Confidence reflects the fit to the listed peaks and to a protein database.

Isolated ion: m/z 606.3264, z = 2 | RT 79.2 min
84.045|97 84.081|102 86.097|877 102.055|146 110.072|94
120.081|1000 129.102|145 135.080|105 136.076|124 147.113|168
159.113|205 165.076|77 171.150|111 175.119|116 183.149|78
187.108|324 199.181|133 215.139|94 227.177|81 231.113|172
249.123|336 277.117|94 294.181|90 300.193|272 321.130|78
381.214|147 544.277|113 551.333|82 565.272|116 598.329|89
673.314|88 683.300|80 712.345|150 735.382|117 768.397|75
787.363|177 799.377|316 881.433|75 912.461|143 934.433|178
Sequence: SVLLSFGSM[+15.9949]VR - 0.99
Molecular formula: C53H90N14O16S; Error: +0.2 ppm; Matched intensity: 54%; Cleavages seen: 6 of 10; Protein match: glucuronosyltransferase (WBGene00104234, A0A2A6CYK2); Position in protein: 261-271; Species: Pristionchus pacificus; Neutral mass: 1210.638 Da; Residues the ladder does not order: S1-V2, G7-V10
Interpreted peaks: 86.097 -> Imm-L/I, 120.081 -> Imm-F, 159.113 -> a2, 175.119 -> y1, 187.108 -> b2, 199.181 -> int(LL-CO), 227.177 -> int(LL), 300.193 -> b3, 565.272 -> y5, 712.345 -> y6, 735.382 -> y7-CH4SO, 799.377 -> y7, 912.461 -> y8

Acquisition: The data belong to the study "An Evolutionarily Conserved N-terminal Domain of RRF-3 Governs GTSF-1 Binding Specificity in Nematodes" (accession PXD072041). Organisms in this study: Caenorhabditis briggsae and Pristionchus pacificus. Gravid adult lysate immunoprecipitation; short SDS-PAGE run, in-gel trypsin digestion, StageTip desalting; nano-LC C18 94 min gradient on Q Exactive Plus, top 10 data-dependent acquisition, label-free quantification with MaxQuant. Sample conditions: material: whole animals (gravid adults); genotype: wild type; treatment: IgG control (rabbit IgG); time: adult; extract: immunoprecipitation. Digestion protease: trypsin. Note that the data were acquired on Q Exactive Plus with HCD fragmentation.